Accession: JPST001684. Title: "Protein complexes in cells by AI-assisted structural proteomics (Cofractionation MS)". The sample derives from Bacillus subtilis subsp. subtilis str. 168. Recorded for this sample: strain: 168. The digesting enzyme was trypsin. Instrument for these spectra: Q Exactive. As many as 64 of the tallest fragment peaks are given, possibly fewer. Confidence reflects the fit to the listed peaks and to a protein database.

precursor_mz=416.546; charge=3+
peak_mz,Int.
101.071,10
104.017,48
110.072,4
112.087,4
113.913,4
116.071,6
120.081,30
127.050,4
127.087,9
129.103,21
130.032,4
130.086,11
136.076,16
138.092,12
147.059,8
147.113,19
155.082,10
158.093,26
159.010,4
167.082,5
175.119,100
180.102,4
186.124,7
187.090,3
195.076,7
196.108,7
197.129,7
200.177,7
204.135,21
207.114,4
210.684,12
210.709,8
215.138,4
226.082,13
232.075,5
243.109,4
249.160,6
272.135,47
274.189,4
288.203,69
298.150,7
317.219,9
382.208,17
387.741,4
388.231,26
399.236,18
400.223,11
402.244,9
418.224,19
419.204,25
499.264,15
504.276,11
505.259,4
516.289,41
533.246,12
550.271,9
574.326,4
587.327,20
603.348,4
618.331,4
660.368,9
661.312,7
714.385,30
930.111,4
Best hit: RN(+0.98)FNQAQNVR (strong, 90%)
Formula: C51H82N20O17 | Bond coverage: 8 of 9 | Protein: Transcription termination/antitermination protein NusA (nusA, P32727) | Position in protein: 37-46 | Organism: Bacillus subtilis | Measured neutral mass: 1246.616 Da
Peak labels: 175.119 = y1 | 272.135 = b2 | 516.289 = y4 | 120.081 = imm(F) | 158.093 = y1-NH3 | 388.231 = y3 | 419.204 = b3 | 587.327 = y5 | 499.264 = y4-NH3 | 533.246 = b4 | 101.071 = imm(Q) | 661.312 = b5 | 274.189 = y2 | 112.087 = imm(R-NH3)